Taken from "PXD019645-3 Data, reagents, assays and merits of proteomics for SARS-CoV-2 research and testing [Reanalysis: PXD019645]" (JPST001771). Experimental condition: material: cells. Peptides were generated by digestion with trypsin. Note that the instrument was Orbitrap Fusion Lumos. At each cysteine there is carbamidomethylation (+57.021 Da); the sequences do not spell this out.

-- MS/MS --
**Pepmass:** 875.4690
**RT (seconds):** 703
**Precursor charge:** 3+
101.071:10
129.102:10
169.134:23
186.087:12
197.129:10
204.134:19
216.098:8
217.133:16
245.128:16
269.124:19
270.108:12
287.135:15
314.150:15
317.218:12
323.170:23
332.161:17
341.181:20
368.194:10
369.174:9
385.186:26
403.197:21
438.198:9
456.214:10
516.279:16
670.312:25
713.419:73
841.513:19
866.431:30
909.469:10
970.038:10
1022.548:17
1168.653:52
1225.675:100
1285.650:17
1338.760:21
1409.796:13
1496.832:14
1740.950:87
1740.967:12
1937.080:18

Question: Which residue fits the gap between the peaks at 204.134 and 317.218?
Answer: Measured gap 113.084 versus residue mass 113.084: a match to leucine or isoleucine (L/I).

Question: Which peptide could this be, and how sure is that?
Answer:
#1 QGTVSSQPVPFSALGPTEKPGIEIGK: secure

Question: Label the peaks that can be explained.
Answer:
101.07	a(1)
129.10	y(1)-18
169.13	int PV-28
186.09	b(2)
197.13	int PV
204.13	y(2)
216.10	int SQ
217.13	int PF-28
245.13	int PF
269.12	b(3)-18
270.11	b(3)-17
287.14	b(3)
314.15	int PFS-18
317.22	y(3)
332.16	int PFS
368.19	b(4)-18
369.17	b(4)-17
403.20	int PFSA
516.28	int PFSAL
670.31	b(7)-18
713.42	y(7)
841.51	y(8)
866.43	b(9)-18
1168.65	y(11)
1225.68	y(12)
1338.76	y(13)
1409.80	y(14)
1496.83	y(15)
1740.95	y(17)
1937.08	y(19)

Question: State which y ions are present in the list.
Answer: y2, y3, y7, y8, y11, y12, y13, y14, y15, y17 and y19.